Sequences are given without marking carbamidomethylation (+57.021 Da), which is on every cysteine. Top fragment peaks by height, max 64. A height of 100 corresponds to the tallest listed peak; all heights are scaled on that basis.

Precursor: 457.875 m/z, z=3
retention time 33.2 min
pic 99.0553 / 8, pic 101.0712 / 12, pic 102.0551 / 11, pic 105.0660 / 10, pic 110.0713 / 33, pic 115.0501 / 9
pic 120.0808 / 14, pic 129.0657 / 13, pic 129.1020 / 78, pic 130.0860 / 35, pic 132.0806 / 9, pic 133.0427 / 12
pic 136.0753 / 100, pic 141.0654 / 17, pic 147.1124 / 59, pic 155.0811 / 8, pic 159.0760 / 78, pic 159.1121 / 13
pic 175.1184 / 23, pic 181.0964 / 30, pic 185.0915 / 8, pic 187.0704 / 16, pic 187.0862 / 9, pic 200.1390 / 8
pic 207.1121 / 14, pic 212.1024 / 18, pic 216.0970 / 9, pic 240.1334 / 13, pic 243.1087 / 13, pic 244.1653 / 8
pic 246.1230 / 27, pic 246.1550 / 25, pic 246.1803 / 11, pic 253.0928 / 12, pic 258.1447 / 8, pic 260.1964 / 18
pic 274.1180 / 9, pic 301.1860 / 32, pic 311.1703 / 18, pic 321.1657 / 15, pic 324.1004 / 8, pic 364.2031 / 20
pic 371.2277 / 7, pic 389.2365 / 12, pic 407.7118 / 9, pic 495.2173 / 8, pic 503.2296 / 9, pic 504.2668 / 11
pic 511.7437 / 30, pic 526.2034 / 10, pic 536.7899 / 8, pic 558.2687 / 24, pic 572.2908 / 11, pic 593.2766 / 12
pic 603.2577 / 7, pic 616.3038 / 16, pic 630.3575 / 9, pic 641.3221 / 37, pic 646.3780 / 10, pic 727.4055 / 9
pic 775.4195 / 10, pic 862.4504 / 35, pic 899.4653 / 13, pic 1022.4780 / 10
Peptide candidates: {"DAYCSEEKELK": "99%"}
Chemical formula: C57H90N14O23S; Monoisotopic mass: 1370.6024 Da; Share of listed intensity explained: 45%; Bond coverage: 8 of 10; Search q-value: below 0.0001; Observed mass: 1370.603 Da
Fragment ions: 147.1124 y1 +K, 260.1964 y2 +L, 389.2365 y3 +E, 646.3780 y5 +EK, 775.4195 y6 +E, 862.4504 y7 +S, 1022.4780 y8 +C, 511.7437 y8 2+, 593.2766 y9 2+ +Y, 187.0704 b2 +DA, 129.1020 y1-H2O, 130.0860 y1-NH3, 371.2277 y3-H2O, 503.2296 y8-NH3 2+, 159.0760 a2, 102.0551 Imm-E, 133.0427 Imm-C(cam), 136.0753 Imm-Y

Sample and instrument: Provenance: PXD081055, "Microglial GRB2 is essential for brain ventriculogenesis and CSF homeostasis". This one is from Mus musculus. Experimental condition: material: whole brain; genotype: wild type (Grb2 fl/fl control). The digestion used trypsin. Run on Q Exactive Plus, fragmented with HCD.